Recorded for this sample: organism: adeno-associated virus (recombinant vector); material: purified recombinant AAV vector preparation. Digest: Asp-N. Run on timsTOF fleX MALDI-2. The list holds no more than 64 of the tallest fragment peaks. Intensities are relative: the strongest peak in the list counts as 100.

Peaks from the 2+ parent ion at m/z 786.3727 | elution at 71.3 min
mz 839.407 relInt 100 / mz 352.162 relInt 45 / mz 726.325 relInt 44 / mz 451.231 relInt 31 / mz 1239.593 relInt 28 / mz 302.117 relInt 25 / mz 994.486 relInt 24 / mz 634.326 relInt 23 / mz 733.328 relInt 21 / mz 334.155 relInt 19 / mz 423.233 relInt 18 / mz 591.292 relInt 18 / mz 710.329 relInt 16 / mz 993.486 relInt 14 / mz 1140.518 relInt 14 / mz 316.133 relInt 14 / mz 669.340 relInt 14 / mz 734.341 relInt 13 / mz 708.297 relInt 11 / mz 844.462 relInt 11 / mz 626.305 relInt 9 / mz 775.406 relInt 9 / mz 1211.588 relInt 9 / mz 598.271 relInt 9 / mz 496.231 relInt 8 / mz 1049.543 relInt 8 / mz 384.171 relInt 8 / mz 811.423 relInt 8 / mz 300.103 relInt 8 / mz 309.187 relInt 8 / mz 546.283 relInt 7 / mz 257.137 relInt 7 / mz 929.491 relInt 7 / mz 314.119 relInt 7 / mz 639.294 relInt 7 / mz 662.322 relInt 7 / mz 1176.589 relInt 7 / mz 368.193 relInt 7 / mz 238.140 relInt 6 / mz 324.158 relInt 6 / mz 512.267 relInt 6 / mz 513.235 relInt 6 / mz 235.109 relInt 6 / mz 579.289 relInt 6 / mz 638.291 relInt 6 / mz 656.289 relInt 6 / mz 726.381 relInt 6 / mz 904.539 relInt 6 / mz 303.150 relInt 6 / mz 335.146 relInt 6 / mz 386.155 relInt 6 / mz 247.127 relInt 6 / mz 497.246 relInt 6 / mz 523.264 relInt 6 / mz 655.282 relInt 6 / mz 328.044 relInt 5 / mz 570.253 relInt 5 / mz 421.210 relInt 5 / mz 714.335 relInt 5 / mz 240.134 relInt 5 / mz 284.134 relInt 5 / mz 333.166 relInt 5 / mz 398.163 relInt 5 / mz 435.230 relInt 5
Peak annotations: PGM[Oxidation] internal (302.117); y_2-NH3 (316.133); b_3-H2O (334.155); b_3 (352.162); HVM[Oxidation] internal (384.171); a_4 (423.233); b_4 (451.231); b_10++ (497.246); b_6-CH4SO (591.292); b_5 (598.271); b_6 (655.282); b_7-CH4SO (662.322); y_6-CH4SO (669.340); b_7 (726.325); y_6 (733.328); b_8 (839.407); b_10-CH4SO (929.491); b_10 (993.486); b_11 (1140.518); a_12 (1211.588); b_12 (1239.593)
Assignment: DVHVM[Oxidation]GALPGM[Oxidation]VWQ
ID confidence: very strong, 99%
PTMs: oxidation on M5 and oxidation on M11
Matched intensity: 57%
Bond coverage: 9 of 13